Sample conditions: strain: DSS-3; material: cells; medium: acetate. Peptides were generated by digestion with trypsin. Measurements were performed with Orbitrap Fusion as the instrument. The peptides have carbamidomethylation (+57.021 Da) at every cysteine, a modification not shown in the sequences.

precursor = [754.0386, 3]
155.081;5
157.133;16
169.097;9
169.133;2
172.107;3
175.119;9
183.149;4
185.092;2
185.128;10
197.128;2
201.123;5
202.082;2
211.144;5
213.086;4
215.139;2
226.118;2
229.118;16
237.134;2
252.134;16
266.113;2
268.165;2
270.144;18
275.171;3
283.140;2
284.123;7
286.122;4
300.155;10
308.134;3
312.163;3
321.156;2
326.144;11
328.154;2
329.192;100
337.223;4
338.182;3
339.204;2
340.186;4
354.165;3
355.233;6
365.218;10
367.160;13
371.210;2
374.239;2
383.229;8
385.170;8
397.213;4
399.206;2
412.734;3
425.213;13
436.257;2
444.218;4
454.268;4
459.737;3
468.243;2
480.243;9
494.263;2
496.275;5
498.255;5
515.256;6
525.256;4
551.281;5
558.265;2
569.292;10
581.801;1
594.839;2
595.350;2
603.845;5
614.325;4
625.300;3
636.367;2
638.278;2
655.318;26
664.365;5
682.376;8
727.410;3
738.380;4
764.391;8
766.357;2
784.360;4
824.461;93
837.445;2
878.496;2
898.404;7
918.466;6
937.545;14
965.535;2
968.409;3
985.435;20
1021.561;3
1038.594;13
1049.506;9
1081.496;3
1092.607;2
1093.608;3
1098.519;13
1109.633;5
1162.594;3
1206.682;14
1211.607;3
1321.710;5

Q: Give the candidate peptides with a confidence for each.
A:
1) TSHVPLEPGMILSNEPGYYR 0.99

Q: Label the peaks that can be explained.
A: {"y1": 175.12, "int EPG-H2O": 266.11, "int EPG": 284.12, "int PGM": 286.12, "b3-H2O": 308.13, "y2-NH3": 321.16, "b3": 326.14, "y2": 338.18, "int PLE": 340.19, "int PGMI": 399.21, "b4": 425.21, "b9++": 459.74, "int PLEPG": 494.26, "b10++": 525.26, "y4": 558.27, "b11++": 581.80, "int PLEPGM": 625.30, "y5": 655.32, "b7": 764.39, "y6-H2O": 766.36, "y6": 784.36, "y7": 898.40, "b9": 918.47, "y8-NH3": 968.41, "y8": 985.44, "b10": 1049.51, "y9-NH3": 1081.50, "y9": 1098.52, "b11": 1162.59, "y10": 1211.61}
Further peaks fit a co-eluting peptide: AIDPATLPLVADPGR (2+, m/z 753.42): b2 185.13, b3 300.16, y3 329.19, y4 444.22, b5 468.24, y5 515.26, b6 569.29, y6 614.33, b7 682.38, y7 727.41, y8 824.46, y9 937.55, y10 1038.59, y11 1109.63, y12 1206.68, y13 1321.71